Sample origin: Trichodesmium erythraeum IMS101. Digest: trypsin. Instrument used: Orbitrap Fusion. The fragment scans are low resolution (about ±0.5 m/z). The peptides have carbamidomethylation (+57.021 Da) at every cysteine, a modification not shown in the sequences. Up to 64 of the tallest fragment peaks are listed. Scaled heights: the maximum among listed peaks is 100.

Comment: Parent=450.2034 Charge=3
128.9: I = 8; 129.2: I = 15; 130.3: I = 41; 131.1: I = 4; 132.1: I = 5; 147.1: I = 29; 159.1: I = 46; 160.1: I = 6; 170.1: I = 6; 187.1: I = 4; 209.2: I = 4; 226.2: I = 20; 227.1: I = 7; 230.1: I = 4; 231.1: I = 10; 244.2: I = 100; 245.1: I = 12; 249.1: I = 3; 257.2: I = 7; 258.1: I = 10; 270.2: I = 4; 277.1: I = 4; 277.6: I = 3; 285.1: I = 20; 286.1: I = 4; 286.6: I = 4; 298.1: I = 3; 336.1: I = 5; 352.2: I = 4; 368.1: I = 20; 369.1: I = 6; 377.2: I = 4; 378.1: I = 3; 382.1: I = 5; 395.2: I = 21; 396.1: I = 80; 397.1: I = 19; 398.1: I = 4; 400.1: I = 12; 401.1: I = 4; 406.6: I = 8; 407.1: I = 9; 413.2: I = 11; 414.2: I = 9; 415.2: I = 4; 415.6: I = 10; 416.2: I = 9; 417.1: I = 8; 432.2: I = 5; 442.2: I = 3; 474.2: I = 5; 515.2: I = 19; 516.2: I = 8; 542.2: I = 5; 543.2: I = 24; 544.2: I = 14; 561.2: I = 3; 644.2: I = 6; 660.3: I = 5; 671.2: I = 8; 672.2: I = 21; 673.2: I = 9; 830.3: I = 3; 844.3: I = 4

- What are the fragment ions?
  m/z 147.1: y1 +K
m/z 244.2: y2 +P
m/z 474.2: y4 +DD
m/z 660.3: y5 +W
m/z 413.2: b3 +QFH
m/z 129.2: y1-H2O
m/z 226.2: y2-H2O
m/z 258.1: b2-H2O
m/z 396.1: b3-NH3
m/z 542.2: b4-H2O
m/z 543.2: b4-NH3
m/z 395.2: y6++ or b3-H2O
m/z 159.1: immonium W
m/z 397.1: b3-NH3 M+1

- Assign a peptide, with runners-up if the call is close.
  QFHFEWDDPK (very high)

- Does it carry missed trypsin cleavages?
  No missed sites.

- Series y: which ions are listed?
  y1, y2, y4 and y5.

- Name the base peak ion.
  m/z 244.2: y2, the last 2 residues (PK), charge 1+.

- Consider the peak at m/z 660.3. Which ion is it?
  The peak at m/z 660.3 is the ion y5, which here means the last 5 residues (WDDPK), charge 1+.